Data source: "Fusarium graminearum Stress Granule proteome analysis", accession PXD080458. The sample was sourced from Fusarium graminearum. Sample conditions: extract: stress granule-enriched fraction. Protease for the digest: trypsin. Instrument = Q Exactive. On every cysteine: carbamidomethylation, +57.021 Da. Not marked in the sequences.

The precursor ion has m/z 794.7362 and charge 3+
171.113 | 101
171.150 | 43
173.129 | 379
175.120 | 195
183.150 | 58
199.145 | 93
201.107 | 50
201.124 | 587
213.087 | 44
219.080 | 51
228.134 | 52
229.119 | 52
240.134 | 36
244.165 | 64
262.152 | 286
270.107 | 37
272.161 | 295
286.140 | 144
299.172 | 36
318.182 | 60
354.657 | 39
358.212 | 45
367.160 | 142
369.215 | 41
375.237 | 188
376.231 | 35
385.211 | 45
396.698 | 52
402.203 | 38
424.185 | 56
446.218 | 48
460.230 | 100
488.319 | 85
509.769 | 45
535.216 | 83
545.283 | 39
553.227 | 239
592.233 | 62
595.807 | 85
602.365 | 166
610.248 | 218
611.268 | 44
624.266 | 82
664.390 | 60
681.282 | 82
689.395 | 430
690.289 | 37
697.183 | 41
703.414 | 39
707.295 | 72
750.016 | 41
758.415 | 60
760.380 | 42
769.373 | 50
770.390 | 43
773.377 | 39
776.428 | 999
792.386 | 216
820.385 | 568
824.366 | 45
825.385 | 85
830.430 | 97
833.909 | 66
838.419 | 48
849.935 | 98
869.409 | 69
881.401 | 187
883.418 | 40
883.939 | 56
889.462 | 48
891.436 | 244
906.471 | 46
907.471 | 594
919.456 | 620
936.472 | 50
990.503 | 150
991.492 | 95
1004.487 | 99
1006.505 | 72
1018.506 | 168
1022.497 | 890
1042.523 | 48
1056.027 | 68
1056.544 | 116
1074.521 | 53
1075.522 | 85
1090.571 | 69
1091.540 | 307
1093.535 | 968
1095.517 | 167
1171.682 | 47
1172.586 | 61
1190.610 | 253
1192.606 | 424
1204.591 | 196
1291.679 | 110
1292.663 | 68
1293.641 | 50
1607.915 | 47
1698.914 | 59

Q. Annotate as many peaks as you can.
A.
ion	m/z
y1 +R	175.120
y2 +S	262.152
y3 +L	375.237
y4 +I	488.319
y5 +N	602.365
y6 +S	689.395
y7 +S	776.428
y8 +M	907.471
y9 +D	1022.497
y10 +A	1093.535
y11 +V	1192.606
y12 +V	1291.679
y21^2+	1056.027
b2 +SL	201.124
b3 +A	272.161
b4 +P	369.215
b10	881.401
b12 +PI	1091.540
b13 +V	1190.610
y3-17	358.212
y7-18	758.415
y8-18	889.462
y9-18	1004.487
y10-18	1075.522
a2	173.129
a3	244.165
int(VA)	171.113
int(VV-28)	171.150
int(VV)	199.145
int(PD)	213.087
int(MS)	219.080
int(NI)	228.134
int(GPD)	270.107
int(VAD)	286.140
int(PGPD)	367.160
int(VVAD)	385.211
int(PGPDG)	424.185
int(PGPDGE)	553.227

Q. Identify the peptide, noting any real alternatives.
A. SLAPGPDGEGPIVVADMSSNILSR
Confidence: almost certain

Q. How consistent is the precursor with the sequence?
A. That is an error of -1.2 ppm, since the calculated m/z is 794.7372.

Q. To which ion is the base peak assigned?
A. Identity of m/z 776.428: y7 - the last 7 residues (SSNILSR), charge 1+.